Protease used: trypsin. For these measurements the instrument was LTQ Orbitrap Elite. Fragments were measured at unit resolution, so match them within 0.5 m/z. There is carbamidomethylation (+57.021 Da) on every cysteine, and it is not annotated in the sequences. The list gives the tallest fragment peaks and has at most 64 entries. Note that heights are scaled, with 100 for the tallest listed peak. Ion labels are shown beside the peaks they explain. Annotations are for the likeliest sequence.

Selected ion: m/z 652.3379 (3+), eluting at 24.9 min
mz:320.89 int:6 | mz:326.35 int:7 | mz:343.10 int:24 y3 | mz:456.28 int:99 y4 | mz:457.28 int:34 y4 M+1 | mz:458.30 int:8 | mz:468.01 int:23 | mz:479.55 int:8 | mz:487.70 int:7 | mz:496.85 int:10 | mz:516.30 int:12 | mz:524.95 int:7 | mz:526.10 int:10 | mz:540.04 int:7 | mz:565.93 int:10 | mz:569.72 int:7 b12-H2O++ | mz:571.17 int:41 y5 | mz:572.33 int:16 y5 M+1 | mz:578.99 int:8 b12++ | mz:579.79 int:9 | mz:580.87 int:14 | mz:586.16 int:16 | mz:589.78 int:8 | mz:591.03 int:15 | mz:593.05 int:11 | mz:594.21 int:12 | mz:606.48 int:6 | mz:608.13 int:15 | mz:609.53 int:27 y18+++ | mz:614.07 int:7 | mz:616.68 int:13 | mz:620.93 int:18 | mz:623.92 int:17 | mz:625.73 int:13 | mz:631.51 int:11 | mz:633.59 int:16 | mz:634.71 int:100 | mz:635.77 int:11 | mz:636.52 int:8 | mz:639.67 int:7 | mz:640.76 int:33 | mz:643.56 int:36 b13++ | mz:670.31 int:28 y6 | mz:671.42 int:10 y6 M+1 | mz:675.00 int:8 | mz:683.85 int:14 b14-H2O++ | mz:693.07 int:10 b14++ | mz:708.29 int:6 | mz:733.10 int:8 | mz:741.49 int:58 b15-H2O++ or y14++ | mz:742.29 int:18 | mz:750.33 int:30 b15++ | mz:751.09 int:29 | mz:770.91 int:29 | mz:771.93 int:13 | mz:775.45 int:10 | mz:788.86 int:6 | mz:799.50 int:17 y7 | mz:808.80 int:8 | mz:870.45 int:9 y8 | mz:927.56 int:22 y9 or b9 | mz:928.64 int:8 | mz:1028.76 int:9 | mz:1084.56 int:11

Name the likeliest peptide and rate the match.
EASKGRNPSTGAEVDIPAR
How sure: 0.99
Competing matches: none close

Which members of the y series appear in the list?
y3, y4, y5, y6, y7, y8 and y18.

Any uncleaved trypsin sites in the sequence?
n = 2; after K4 and R6.

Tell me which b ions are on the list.
b12, b13, b14 and b15.